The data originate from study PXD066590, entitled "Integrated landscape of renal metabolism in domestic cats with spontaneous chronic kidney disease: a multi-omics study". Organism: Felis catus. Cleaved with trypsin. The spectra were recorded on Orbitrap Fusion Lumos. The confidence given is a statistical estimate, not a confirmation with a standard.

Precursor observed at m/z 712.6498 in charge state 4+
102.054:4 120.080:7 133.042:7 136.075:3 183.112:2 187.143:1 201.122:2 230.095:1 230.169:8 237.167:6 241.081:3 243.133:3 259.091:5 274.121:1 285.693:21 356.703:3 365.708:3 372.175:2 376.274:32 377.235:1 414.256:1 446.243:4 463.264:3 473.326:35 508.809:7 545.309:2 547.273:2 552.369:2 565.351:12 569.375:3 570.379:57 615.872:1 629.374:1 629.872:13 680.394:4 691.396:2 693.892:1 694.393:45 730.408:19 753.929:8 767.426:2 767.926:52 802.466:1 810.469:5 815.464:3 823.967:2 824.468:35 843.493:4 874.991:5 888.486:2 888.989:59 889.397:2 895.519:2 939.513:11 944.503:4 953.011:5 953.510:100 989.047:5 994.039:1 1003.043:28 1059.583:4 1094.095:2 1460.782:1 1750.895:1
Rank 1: [TMT6plex]-TDVNK[TMT6plex]IEEFLEEVLC[Carbamidomethyl]PPK[TMT6plex]
Assignment confidence: confident
Formula: C120[13C]12H214N25[15N]3O38S; Protein's organism: Felis catus; Observed mass: 2846.570 Da; Order not shown by the fragments: T1-D2, N4-K5
Identified fragments: 953.51 b12++; 888.99 b11++; 570.38 y3+; 767.93 b9++; 694.39 b8++; 824.47 b10++; 473.33 y2+; 376.27 y1+; 1003.04 b13++; 285.69 y3++; 730.41 y4+; 629.87 b7++; 565.35 b6++; 230.17 whole tag; 120.08 imm(F); 133.04 imm(C(cam)); 508.81 b5++; 237.17 y2++; 259.09 int EE; 1059.58 b14++; 102.05 imm(E); 843.49 y5+; 446.24 b2+; 944.50 b12-H2O++; 241.08 int EE-H2O; 815.46 b10-H2O++; 243.13 int IE; 365.71 y4++; 552.37 y3-H2O+; 372.18 int IEE; 545.31 b3+; 274.12 int LC[Carbamidomethyl]; 994.04 b13-H2O++